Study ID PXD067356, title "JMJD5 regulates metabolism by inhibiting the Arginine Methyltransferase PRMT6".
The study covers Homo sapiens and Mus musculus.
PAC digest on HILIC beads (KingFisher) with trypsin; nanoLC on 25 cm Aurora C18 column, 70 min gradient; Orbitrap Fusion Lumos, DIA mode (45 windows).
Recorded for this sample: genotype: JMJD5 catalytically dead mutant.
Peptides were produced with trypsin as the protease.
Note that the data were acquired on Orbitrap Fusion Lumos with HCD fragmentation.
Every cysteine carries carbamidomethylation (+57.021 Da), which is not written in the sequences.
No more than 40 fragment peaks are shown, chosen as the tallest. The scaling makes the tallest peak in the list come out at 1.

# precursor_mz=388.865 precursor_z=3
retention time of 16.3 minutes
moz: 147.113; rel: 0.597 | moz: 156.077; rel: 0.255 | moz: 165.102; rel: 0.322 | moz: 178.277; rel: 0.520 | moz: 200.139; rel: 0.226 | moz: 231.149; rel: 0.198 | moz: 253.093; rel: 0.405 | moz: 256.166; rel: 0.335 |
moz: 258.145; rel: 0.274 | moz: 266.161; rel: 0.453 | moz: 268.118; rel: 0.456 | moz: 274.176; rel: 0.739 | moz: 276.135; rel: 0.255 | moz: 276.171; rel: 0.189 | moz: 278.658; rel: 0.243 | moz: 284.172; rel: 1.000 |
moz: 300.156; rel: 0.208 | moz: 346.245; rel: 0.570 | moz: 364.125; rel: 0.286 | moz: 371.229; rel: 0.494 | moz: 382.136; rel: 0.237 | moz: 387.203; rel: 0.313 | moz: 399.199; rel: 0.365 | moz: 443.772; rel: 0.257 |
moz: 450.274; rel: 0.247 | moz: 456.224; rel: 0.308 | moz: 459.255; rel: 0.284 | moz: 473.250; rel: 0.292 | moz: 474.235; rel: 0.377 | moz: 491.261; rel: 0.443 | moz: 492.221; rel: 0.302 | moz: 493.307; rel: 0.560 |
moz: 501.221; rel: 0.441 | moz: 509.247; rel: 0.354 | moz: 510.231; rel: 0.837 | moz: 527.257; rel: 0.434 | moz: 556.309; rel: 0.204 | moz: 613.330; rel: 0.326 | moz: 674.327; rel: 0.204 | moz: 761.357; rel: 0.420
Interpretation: KFQSFQDHK
Confidence in the match: near certain
PTMs: none
Calculated monoisotopic mass: 1163.5724 Da
Intensity explained: 46%
Cleavages seen: 7 of 8
Measured neutral mass: 1163.573 Da
Order not fixed by the main ion series: K1-F2
What each peak is: 147.113 -> y(1) | 253.093 -> internal DH | 266.161 -> y(2)-H2O | 276.135 -> internal FQ | 276.171 -> b(2) | 284.172 -> y(2) | 387.203 -> b(3)-NH3 | 399.199 -> y(3) | 473.250 -> b(4)-H2O | 474.235 -> b(4)-NH3 | 491.261 -> b(4) | 509.247 -> y(4)-H2O | 510.231 -> y(4)-NH3 | 527.257 -> y(4) | 674.327 -> y(5) | 761.357 -> y(6)